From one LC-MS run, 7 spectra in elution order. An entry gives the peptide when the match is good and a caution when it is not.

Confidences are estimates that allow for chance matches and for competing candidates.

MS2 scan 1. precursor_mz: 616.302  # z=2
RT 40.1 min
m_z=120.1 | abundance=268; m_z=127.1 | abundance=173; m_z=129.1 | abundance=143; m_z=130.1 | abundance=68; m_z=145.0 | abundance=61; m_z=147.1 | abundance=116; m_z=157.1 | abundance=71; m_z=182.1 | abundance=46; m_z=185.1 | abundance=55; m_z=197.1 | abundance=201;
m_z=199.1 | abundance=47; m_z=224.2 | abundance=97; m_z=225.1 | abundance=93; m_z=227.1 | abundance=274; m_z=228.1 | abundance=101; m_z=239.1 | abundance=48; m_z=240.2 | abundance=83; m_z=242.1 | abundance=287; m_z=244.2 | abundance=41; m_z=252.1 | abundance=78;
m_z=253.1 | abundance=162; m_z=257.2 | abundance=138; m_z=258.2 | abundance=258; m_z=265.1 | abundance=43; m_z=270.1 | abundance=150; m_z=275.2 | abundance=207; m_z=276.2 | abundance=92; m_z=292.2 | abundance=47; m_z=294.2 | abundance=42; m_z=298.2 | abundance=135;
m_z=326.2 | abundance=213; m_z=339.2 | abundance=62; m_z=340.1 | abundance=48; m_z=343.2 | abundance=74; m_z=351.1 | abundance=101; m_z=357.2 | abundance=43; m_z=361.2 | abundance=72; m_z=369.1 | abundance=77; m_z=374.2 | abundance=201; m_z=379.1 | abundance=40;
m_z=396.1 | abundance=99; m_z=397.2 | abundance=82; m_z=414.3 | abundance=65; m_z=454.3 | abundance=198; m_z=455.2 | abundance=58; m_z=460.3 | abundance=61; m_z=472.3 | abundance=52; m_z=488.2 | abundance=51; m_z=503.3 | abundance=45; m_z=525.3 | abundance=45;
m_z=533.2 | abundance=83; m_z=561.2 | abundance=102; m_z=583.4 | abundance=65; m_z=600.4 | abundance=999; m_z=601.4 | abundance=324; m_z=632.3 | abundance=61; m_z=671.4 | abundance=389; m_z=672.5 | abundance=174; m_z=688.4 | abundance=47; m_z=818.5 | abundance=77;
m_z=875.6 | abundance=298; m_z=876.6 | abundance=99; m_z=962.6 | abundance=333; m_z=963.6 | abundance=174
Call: [Carbamidomethyl]-DPSGFAPEVQK, probability 55%; D[Carbamidomethyl]PSGFAPEVQK, probability 10%
Ions assigned (best match): 120.1 is Imm-F, 129.1 is y1-H2O, 145.0 is a1, 147.1 is y1, 242.1 is a2, 252.1 is b2-H2O, 257.2 is y2-H2O, 258.2 is y2-NH3, 270.1 is b2, 275.2 is y2, 339.2 is b3-H2O, 374.2 is y3, 396.1 is b4-H2O, 414.3 is b4, 503.3 is y4, 533.2 is a5, 561.2 is b5, 583.4 is y5-NH3, 600.4 is y5, 601.4 is y5 13C, 632.3 is b6, 671.4 is y6, 672.5 is y6 13C, 818.5 is y7, 875.6 is y8, 876.6 is y8 13C, 962.6 is y9, 963.6 is y9 13C

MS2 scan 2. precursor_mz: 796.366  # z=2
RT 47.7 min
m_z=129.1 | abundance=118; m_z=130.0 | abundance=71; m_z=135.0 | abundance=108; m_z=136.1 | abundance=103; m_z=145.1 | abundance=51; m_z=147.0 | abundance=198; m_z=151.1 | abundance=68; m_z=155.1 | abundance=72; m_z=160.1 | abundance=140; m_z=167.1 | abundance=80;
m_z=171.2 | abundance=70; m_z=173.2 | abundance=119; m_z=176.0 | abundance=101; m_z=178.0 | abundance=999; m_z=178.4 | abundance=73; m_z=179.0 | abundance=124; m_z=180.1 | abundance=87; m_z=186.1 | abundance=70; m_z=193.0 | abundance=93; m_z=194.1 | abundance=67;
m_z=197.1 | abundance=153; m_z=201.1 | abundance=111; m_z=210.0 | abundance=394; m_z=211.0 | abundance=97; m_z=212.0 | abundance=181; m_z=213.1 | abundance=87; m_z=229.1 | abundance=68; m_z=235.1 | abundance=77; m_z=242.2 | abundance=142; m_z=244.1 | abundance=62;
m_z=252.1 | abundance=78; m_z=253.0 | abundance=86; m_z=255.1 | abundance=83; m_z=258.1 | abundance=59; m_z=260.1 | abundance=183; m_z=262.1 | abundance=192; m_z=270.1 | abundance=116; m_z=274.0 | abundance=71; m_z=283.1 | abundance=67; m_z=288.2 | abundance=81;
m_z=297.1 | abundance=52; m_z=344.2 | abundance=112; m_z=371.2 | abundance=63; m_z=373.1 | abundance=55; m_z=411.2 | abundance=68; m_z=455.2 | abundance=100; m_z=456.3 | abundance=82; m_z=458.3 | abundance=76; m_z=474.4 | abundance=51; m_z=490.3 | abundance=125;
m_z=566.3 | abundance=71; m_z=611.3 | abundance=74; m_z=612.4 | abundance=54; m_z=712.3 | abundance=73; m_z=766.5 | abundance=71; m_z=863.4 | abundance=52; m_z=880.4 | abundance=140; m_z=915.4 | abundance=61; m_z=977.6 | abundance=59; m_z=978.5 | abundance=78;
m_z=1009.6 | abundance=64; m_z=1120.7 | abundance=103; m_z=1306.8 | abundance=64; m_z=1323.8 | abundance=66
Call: [Carbamidomethyl]-DPGQQENFETELK, probability 40%; D[Carbamidomethyl]PGQQENFETELK, probability 15%
Ions assigned (best match): 129.1 is y1-H2O, 145.1 is a1, 147.0 is y1, 173.2 is b1, 242.2 is y2-H2O or a2, 252.1 is b2-H2O, 260.1 is y2, 270.1 is b2, 371.2 is y3-H2O, 455.2 is b4, 490.3 is y4, 566.3 is b5-NH3, 712.3 is b6, 766.5 is y6, 863.4 is y7-NH3, 880.4 is y7, 1009.6 is y8

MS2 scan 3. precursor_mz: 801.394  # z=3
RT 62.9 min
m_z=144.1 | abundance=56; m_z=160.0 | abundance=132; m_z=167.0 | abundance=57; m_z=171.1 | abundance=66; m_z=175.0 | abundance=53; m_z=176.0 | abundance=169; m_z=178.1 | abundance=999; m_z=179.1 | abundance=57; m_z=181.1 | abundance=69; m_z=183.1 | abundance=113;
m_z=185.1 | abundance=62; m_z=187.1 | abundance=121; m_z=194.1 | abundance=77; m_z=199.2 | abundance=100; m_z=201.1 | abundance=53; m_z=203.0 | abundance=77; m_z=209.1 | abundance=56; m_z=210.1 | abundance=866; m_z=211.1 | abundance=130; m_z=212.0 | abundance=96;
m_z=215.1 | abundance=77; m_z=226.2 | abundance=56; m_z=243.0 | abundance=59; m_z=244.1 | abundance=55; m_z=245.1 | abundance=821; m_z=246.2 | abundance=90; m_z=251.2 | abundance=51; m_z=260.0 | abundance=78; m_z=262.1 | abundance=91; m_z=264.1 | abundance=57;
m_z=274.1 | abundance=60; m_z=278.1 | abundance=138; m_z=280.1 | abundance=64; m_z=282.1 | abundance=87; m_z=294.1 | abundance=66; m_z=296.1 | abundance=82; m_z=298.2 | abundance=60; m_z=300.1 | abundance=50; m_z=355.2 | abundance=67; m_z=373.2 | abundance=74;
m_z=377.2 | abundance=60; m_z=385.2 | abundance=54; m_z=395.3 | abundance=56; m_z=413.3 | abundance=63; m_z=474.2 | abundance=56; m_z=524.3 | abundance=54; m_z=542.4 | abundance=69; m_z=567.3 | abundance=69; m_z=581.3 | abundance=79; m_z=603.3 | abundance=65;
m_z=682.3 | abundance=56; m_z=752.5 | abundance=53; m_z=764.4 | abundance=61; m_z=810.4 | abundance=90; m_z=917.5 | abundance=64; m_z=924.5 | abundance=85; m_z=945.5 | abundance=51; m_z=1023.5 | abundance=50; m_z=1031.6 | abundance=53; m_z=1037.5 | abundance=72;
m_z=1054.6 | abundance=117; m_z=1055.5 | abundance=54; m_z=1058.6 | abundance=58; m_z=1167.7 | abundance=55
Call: LPTTLELGHC[Carbamidomethyl]IIHAENDDKPE, probability 90%
Chemical formula: C103H164N28O36S | Monoisotopic mass: 2401.1584 Da | Order not fixed by the main ion series: L1-T4, L5-I11, A14-N16, P20-E21
Ions assigned: 183.1 is a2, 187.1 is y3^2, 245.1 is y2, 355.2 is y3-H2O, 373.2 is y3, 395.3 is b4-H2O, 413.3 is b4, 603.3 is y5, 917.5 is y8, 1054.6 is y9, 1055.5 is y9 13C, 1167.7 is y10

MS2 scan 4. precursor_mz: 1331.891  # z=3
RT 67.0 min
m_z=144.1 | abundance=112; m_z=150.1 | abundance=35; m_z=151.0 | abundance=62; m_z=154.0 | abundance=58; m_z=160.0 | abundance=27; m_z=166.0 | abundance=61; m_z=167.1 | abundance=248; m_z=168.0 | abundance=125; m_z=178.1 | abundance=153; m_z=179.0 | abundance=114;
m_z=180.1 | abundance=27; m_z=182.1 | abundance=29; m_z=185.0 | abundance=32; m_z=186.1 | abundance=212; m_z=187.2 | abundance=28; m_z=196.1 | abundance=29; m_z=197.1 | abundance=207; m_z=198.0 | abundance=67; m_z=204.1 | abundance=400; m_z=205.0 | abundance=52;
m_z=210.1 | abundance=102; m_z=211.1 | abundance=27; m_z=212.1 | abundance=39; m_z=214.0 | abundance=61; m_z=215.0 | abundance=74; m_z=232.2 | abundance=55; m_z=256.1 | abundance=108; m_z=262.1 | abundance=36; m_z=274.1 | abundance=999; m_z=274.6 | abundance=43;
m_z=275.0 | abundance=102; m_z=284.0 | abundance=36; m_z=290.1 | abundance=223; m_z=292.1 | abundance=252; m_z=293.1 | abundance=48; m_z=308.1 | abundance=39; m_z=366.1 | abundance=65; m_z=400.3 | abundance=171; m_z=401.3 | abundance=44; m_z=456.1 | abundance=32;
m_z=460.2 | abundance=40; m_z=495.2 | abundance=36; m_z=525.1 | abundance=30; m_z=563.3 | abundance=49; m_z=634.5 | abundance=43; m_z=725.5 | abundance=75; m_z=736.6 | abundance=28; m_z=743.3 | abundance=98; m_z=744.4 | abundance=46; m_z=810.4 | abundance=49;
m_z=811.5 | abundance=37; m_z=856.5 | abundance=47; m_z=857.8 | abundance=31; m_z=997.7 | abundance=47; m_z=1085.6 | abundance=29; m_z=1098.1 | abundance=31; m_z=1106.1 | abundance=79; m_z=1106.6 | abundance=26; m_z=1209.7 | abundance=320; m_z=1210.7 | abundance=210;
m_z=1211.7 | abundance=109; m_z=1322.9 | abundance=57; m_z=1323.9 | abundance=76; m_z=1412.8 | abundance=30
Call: no reliable match

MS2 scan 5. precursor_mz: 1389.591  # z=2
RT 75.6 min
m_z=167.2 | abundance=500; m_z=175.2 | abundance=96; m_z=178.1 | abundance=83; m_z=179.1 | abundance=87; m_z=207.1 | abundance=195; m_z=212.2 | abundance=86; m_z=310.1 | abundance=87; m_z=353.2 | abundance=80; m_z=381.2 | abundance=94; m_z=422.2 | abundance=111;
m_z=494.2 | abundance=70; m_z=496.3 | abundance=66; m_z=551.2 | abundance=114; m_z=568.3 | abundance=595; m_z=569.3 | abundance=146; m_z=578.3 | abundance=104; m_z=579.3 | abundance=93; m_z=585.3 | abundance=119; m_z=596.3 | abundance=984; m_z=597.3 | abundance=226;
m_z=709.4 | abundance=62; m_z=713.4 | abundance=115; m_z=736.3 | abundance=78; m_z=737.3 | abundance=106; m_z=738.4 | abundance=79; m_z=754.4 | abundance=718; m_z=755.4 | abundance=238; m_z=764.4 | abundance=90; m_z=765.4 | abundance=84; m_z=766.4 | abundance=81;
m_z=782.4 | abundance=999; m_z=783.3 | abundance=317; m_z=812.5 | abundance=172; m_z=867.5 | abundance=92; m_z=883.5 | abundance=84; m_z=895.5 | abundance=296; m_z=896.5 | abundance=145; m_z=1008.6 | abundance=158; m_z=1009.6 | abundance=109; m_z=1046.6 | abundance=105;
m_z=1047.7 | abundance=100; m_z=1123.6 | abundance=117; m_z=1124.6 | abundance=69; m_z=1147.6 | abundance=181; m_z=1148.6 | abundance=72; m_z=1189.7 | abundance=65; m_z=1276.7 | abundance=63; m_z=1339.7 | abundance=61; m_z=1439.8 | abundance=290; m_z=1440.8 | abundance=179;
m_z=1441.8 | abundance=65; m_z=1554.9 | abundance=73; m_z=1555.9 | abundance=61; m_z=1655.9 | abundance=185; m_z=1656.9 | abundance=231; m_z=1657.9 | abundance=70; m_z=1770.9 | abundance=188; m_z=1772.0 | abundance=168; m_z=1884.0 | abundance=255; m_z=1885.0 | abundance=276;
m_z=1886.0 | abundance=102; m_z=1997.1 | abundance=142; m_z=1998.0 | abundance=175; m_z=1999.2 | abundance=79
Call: [Carbamidomethyl]-GNDDHWIIDTDYETYAVQYSC[Carbamidomethyl]R, probability 65%; GNDDH[Carbamidomethyl]WIIDTDYETYAVQYSC[Carbamidomethyl]R, probability 5%
Ions assigned (best match): 175.2 is y1, 212.2 is b2-NH3, 422.2 is y3, 568.3 is a5 or y4-NH3, 578.3 is b5-H2O, 585.3 is y4, 596.3 is b5, 597.3 is b5 13C, 713.4 is y5, 754.4 is a6, 764.4 is b6-H2O, 782.4 is b6, 783.3 is b6 13C, 812.5 is y6, 867.5 is a7, 883.5 is y7, 895.5 is b7, 896.5 is b7 13C, 1008.6 is b8, 1009.6 is b8 13C, 1046.6 is y8, 1123.6 is b9, 1124.6 is b9 13C, 1147.6 is y9, 1148.6 is y9 13C, 1276.7 is y10, 1339.7 is b11, 1439.8 is y11, 1440.8 is y11 13C, 1554.9 is y12, 1555.9 is y12 13C, 1655.9 is y13, 1656.9 is y13 13C, 1770.9 is y14, 1772.0 is y14 13C, 1884.0 is y15, 1885.0 is y15 13C, 1997.1 is y16, 1998.0 is y16 13C

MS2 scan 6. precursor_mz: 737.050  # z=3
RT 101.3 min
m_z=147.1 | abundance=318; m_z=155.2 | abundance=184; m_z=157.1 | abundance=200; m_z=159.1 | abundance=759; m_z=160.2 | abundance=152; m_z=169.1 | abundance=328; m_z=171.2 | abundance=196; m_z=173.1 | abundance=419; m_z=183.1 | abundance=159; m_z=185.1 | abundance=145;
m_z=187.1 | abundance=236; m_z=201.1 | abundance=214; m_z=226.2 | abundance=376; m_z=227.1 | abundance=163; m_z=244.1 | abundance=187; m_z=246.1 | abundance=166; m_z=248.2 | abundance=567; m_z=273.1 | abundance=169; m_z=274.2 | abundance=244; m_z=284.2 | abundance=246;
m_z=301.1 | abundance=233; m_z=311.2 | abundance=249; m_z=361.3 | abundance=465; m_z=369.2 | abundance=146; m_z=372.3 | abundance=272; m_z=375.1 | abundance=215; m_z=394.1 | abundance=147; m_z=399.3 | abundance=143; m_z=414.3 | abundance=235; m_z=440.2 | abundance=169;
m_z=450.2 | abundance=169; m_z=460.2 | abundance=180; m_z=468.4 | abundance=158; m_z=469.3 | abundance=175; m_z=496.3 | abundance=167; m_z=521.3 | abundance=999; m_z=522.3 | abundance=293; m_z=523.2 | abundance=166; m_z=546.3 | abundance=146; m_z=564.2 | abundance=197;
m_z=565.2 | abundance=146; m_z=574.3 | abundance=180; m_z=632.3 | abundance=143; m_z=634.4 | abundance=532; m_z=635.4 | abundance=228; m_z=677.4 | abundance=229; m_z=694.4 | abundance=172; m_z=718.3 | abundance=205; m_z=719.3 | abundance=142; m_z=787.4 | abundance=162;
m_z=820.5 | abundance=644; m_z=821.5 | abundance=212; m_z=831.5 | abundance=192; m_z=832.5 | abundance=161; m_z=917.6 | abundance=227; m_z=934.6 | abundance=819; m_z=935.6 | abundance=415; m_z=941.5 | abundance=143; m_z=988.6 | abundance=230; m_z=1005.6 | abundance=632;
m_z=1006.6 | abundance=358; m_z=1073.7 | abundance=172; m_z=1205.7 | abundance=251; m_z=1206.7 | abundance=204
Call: unidentified

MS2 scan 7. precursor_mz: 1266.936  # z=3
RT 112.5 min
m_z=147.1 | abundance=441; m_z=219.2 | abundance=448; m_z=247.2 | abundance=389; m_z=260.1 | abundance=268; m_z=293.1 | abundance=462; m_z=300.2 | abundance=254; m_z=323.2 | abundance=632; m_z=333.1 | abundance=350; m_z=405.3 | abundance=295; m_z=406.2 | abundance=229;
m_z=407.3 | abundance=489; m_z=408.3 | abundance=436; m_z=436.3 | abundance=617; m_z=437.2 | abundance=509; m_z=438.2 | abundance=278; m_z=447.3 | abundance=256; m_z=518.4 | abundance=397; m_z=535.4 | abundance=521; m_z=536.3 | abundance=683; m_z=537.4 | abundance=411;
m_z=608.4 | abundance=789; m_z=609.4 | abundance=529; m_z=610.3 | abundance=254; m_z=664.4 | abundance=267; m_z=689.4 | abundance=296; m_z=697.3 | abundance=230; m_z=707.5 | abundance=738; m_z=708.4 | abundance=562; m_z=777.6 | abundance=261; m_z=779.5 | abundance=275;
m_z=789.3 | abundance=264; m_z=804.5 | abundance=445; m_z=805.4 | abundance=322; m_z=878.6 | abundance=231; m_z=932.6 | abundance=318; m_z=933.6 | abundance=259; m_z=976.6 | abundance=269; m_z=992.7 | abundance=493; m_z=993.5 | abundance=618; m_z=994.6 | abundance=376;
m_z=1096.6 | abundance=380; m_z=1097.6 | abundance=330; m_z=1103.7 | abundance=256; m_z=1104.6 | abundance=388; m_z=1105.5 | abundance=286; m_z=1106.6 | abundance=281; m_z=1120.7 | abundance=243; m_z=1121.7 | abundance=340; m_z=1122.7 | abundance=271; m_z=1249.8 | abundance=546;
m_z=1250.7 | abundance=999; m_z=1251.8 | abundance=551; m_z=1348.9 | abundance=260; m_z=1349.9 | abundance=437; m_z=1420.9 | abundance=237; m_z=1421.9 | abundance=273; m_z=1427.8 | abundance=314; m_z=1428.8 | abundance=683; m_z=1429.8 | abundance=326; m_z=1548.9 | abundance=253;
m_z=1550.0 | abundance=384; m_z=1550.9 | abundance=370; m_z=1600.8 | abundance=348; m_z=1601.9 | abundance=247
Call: not identified

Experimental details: Digestion was done with trypsin. Dissociation method: HCD. Low-resolution MS/MS; allow 0.5 m/z on fragment masses.